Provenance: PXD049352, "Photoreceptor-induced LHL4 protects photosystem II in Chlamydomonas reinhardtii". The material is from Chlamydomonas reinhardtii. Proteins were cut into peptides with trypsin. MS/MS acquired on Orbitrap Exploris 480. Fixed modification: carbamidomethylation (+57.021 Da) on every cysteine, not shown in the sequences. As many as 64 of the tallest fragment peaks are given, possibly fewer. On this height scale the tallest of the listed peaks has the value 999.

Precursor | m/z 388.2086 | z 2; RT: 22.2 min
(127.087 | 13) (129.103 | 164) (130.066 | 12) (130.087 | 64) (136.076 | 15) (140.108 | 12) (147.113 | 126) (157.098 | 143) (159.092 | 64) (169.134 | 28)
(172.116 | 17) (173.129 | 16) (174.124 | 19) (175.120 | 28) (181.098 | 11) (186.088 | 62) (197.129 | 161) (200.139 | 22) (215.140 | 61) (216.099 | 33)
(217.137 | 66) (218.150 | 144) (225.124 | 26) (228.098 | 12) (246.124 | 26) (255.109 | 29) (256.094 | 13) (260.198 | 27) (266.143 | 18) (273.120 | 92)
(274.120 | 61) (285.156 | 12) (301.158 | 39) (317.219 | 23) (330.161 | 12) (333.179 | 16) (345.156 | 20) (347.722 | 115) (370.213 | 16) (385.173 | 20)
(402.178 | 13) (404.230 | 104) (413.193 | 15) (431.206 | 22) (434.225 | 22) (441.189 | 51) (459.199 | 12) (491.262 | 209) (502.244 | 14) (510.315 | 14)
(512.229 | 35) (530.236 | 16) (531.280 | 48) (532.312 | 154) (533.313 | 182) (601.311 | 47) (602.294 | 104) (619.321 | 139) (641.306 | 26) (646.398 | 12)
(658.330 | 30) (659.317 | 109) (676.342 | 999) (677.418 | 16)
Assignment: VGQSWAK
P(correct): 0.99
Mods: none
Elemental formula: C35H54N10O10
Precursor mass error: +0.3 ppm
Intensity explained: 68%
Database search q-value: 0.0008
Neutral mass: 774.403 Da
Order not fixed by the main ion series: none
Explained peaks: 129.103 is a2, 130.087 is y1-NH3, 147.113 is y1, 157.098 is b2, 159.092 is Imm-W, 186.088 is internal GQ, 200.139 is y2-H2O, 216.099 is internal QS, 218.150 is y2, 246.124 is internal SW-CO, 255.109 is internal GQS-H2O, 273.120 is internal GQS, 274.120 is internal SW, 285.156 is b3, 301.158 is y5-H2O²⁺, 330.161 is y6-NH3²⁺, 345.156 is internal SWA, 402.178 is internal QSW, 404.230 is y3, 459.199 is internal GQSW, 491.262 is y4, 601.311 is y5-H2O, 602.294 is y5-NH3, 619.321 is y5, 658.330 is y6-H2O, 659.317 is y6-NH3, 676.342 is y6